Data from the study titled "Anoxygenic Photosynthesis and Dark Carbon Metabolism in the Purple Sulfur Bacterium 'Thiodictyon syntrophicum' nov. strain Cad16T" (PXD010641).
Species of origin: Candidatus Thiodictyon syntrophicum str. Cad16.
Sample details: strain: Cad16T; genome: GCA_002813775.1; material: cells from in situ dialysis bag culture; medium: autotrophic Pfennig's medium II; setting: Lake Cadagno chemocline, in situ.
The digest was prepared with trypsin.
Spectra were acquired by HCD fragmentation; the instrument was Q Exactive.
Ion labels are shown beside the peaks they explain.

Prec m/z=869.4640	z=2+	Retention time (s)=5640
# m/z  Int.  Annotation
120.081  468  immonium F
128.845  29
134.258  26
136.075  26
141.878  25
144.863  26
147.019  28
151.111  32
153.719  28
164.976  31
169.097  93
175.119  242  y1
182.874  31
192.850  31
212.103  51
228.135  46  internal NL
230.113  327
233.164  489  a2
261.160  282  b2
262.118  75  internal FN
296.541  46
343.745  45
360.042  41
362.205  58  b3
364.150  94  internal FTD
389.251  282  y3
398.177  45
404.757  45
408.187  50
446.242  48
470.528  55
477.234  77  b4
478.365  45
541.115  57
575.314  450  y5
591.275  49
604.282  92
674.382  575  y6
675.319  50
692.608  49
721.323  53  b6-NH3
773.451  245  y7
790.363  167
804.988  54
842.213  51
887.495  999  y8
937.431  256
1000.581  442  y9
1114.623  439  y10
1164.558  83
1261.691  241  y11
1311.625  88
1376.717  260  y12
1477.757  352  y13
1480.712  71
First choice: LFTDFNLNVVADTLR
Probability correct: 99%
Mass error: +2.1 ppm | Intensity explained: 73% | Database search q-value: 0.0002 | Species: Candidatus Thiodictyon | Precursor neutral mass: 1736.913 Da | Order not fixed by the main ion series: L1-F2, A11-D12, T13-L14